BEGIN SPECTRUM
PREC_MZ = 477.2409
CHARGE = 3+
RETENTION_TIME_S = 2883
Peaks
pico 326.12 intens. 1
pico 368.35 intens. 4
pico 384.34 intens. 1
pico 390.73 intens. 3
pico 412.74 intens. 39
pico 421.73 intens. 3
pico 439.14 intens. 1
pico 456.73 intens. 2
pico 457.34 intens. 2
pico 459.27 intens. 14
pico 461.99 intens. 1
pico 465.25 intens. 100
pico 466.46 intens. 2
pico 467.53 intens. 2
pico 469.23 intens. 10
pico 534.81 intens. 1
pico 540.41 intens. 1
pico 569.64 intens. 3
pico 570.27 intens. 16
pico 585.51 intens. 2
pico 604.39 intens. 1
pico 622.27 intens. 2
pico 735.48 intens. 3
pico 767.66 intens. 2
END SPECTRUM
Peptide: ELTMLGYGTMVSK, 60%
Marked peaks: y8-H2O++ = 412.74 | y8++ = 421.73 | y9-H2O++ = 469.23 | b5-H2O = 570.27 | y11-H2O++ = 585.51 | y6 = 622.27

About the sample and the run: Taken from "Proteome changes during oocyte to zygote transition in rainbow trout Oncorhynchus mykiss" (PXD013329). Source organism: Oncorhynchus mykiss. Recorded for this sample: material: egg; extract: 1% SDS lysate, in-gel trypsin digest. Proteins were proteolysed with trypsin. The instrument in this experiment was LTQ Orbitrap Elite; ions were fragmented by CID. Fragments were measured at unit resolution, so match them within 0.5 m/z.